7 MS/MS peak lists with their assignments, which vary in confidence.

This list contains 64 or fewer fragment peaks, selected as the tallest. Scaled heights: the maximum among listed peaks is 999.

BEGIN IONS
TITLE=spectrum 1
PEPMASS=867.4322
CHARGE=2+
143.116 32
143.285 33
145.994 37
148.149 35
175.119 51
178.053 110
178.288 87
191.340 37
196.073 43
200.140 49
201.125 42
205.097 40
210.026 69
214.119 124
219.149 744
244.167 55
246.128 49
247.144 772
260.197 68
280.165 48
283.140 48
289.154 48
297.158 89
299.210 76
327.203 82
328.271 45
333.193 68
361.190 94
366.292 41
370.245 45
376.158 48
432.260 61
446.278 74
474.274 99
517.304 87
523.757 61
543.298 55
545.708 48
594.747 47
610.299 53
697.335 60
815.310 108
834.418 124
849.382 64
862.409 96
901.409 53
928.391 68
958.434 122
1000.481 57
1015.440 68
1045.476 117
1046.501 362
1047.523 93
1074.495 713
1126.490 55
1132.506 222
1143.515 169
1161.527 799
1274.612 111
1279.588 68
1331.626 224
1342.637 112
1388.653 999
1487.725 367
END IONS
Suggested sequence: VFVGGLS[Formyl]PDTSEEQIK
P(correct): 85%
Competing matches: anything else - 15%
Modifications: formylation on S7 | Chemical formula: C76H120N18O28 | Theoretical neutral mass: 1732.8519 Da | Matched intensity: 58% | Species: Mus musculus
Ions assigned: 1388.65 y13, 1161.53 y10, 247.14 b2, 219.15 a2, 1487.73 y14, 1046.50 y9, 1331.63 y12, 1143.52 y10-H2O, 834.42 y7, 214.12 internal VGG, 1274.61 y11, 361.19 internal FVGG, 517.30 y4, 327.20 internal VGGL, 260.20 y2, 523.76 y9++, 370.25 y3-H2O

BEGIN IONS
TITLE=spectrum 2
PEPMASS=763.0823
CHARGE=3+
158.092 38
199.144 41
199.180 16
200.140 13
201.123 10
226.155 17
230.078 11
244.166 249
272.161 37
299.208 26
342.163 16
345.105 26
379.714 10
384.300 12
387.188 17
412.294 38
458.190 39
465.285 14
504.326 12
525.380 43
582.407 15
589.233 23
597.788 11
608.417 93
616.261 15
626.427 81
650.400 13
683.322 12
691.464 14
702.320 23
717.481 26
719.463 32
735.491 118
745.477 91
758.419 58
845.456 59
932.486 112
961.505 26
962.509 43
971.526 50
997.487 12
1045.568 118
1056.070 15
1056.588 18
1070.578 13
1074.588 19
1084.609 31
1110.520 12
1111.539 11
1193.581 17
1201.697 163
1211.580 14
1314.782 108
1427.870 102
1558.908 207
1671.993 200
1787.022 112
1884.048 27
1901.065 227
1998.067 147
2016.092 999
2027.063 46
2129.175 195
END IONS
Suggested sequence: none found

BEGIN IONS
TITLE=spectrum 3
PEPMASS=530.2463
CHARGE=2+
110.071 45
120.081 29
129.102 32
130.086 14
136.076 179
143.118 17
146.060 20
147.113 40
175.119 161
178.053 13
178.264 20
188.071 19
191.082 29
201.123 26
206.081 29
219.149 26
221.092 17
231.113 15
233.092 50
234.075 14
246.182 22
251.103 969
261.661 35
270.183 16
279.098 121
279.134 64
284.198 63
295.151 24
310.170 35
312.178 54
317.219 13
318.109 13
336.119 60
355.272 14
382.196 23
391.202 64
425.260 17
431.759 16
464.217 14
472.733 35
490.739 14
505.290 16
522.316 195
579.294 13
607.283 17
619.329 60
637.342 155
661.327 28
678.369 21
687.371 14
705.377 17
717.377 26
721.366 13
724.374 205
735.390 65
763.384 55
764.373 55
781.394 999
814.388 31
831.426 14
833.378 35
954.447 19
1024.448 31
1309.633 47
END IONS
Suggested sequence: DYGSS[Formyl]PLHR
P(correct): 90%
Modifications: formylation on S5 | Chemical formula: C45H66N14O16 | Theoretical neutral mass: 1058.4781 Da | Matched intensity: 78% | Species: Mus musculus
Ions assigned: 781.39 y7, 251.10 a2, 724.37 y6, 522.32 y4, 136.08 immonium Y, 175.12 y1, 637.34 y5, 279.10 b2, 391.20 y7++, 336.12 b3, 619.33 y5-H2O, 764.37 y7-NH3, 763.38 y7-H2O, 312.18 y2, 110.07 immonium H, 261.66 y4++, 310.17 y5-H2O++, 472.73 y8++, 295.15 y2-NH3, 382.20 y7-H2O++, 221.09 internal YG, 425.26 y3, 505.29 y4-NH3, 464.22 y8-NH3++, 318.11 b3-H2O

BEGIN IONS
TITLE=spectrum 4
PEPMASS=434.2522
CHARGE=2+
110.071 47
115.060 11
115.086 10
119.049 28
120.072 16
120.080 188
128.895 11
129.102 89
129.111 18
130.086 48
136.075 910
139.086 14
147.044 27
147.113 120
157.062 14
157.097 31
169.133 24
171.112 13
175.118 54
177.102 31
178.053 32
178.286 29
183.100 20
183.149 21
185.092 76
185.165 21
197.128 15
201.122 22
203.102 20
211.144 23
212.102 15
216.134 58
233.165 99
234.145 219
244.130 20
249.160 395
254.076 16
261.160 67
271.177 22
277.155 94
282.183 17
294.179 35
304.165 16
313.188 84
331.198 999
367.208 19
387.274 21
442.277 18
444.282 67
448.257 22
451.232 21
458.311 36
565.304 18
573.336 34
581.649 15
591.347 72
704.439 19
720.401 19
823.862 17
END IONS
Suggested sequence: YLFIPSK
P(correct): 99%
Modifications: none | Chemical formula: C44H66N8O10 | Theoretical neutral mass: 866.4902 Da | Matched intensity: 82% | Species: Mus musculus
Ions assigned: 331.20 y3, 136.08 immonium Y, 249.16 a2, 234.15 y2, 120.08 immonium F, 147.11 y1, 233.17 internal LF-CO, 277.16 b2, 129.10 y1-H2O, 313.19 y3-H2O, 185.09 internal PS, 591.35 y5, 261.16 internal LF, 444.28 y4, 216.13 y2-H2O, 130.09 y1-NH3, 573.34 y5-H2O, 157.10 internal PS-CO, 211.14 internal IP, 183.15 internal IP-CO, 704.44 y6

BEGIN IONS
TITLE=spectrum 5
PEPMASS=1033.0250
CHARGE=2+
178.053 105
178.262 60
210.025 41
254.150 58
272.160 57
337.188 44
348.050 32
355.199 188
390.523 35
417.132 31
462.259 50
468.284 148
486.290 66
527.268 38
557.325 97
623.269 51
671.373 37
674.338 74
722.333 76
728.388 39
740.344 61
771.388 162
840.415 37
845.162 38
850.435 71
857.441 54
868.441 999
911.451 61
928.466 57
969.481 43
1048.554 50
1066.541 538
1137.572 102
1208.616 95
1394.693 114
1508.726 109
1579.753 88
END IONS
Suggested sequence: [Carbamidomethyl]-LTTLANGEAAPTPPPDSEVK
P(correct): 70%
Competing matches: anything else - 30%
Ions assigned: 868.44 y8, 1066.54 y10, 355.20 b3-H2O, 771.39 y7, 468.28 b4-H2O, 1394.69 y14, 1508.73 y15, 1137.57 y11, 557.33 b5, 1208.62 y12, 1579.75 y16, 674.34 y6, 850.44 y8-H2O, 486.29 b4, 911.45 b9-NH3, 254.15 b2-H2O, 272.16 b2, 928.47 b9, 857.44 b8, 623.27 internal PPPDSE, 462.26 y4, 969.48 y9, 728.39 b7, 840.42 b8-NH3, 671.37 b6

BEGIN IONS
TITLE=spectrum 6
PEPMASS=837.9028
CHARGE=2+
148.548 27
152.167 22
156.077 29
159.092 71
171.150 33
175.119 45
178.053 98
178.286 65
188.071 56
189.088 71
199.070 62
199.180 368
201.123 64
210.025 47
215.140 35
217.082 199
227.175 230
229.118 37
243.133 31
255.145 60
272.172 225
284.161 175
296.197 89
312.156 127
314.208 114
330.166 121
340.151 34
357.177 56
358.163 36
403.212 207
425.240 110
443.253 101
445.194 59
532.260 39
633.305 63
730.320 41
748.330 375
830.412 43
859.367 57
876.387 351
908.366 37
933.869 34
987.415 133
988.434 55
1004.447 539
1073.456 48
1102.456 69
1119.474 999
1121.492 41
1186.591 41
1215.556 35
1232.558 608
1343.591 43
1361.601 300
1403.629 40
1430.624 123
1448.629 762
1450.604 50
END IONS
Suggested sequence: LLSELDQQS[Formyl]TEMPR
P(correct): 85%
Competing matches: anything else - 15%
Modifications: formylation on S9 | Chemical formula: C69H115N19O27S | Theoretical neutral mass: 1673.7931 Da | Matched intensity: 87% | Species: Mus musculus
Ions assigned: 1119.47 y9, 1448.63 y12, 1232.56 y10, 1004.45 y8, 748.33 y6, 199.18 a2, 876.39 y7, 1361.60 y11, 227.18 b2, 272.17 y2, 403.21 y3, 217.08 internal SE, 987.42 y8-NH3, 312.16 internal LSE-H2O, 1430.62 y12-H2O, 330.17 internal LSE, 314.21 b3, 425.24 b4-H2O, 443.25 b4, 296.20 b3-H2O, 189.09 internal SE-CO, 1102.46 y9-NH3, 201.12 internal LS, 633.31 y5, 199.07 internal SE-H2O, 255.15 y2-NH3, 445.19 internal SELD, 859.37 y7-NH3, 357.18 internal LDQ, 175.12 y1, 1343.59 y11-H2O, 730.32 y6-H2O, 1403.63 b12, 532.26 y4, 229.12 internal LD, 358.16 internal ELD, 215.14 internal EL-CO, 340.15 internal ELD-H2O, 243.13 internal EL

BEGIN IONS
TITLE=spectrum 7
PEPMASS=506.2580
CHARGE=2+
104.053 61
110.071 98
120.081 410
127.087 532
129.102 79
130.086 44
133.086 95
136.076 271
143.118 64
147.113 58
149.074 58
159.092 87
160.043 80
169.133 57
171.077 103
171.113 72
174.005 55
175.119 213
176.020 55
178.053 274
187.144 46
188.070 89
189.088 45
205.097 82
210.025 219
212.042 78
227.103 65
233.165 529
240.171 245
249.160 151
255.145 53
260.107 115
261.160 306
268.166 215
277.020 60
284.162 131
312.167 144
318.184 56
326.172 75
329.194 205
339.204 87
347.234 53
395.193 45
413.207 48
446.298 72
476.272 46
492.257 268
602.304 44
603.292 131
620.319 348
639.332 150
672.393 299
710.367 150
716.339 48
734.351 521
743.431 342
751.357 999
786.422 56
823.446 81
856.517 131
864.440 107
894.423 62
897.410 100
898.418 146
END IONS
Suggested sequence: FLMQYPGR
P(correct): 99%
Modifications: none | Chemical formula: C47H70N12O11S | Theoretical neutral mass: 1010.5008 Da | Matched intensity: 40% | Species: Mus musculus
Ions assigned: 751.36 y6, 233.17 a2, 120.08 immonium F, 620.32 y5, 261.16 b2, 136.08 immonium Y, 492.26 y4, 175.12 y1, 329.19 y3, 312.17 y3-NH3, 603.29 y5-NH3, 864.44 y7, 104.05 immonium M

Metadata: The sample is from Mus musculus. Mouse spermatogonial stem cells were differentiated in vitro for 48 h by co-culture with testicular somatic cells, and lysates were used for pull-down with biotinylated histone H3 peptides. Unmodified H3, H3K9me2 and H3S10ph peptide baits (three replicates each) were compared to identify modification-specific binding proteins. Enzyme used for proteolysis: trypsin. Spectra were acquired on Orbitrap Fusion Lumos. Fragments with a clear isotope pattern were recalculated as singly charged ions.